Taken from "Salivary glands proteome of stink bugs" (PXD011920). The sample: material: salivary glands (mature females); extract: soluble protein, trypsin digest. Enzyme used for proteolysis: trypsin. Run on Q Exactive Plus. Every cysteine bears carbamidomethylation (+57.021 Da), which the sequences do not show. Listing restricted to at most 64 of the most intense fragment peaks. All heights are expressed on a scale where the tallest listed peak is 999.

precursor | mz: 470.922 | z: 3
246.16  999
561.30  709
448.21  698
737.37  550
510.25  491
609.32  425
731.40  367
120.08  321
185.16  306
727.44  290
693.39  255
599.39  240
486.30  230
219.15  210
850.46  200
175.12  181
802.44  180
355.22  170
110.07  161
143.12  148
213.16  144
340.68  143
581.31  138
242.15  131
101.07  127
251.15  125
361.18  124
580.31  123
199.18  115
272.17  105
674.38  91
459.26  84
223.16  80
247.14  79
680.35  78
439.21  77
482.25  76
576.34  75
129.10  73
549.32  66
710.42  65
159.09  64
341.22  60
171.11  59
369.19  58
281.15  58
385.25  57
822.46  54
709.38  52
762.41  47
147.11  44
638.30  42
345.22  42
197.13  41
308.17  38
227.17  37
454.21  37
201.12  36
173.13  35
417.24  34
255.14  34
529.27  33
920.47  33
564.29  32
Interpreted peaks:
y1: 175.12
y2: 246.16
y3: 361.18
y4: 448.21
y5: 561.30
y5^2+: 281.15
y6: 674.38
y7: 731.40
y8: 802.44
b2: 251.15
b3: 308.17
b4: 439.21
b5: 510.25
b6: 609.32
b7: 680.35
b7^2+: 340.68
b8: 737.37
b8^2+: 369.19
b9: 850.46
a2: 223.16
a5: 482.25
a8: 709.38
a9: 822.46
IG-CO internal: 143.12
IG internal: 171.11
IS-CO internal: 173.13
LI-CO internal: 199.18
IS internal: 201.12
LI internal: 227.17
AVA internal: 242.15
VAGL internal: 341.22
immonium H: 110.07
Sequence: HIGMAVAGLISDAR, 0.99
Modified residues: none; Formula: C60H103N19O18S; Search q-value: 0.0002; Measured neutral mass: 1409.744 Da; Stretches of unproven order: H1-I2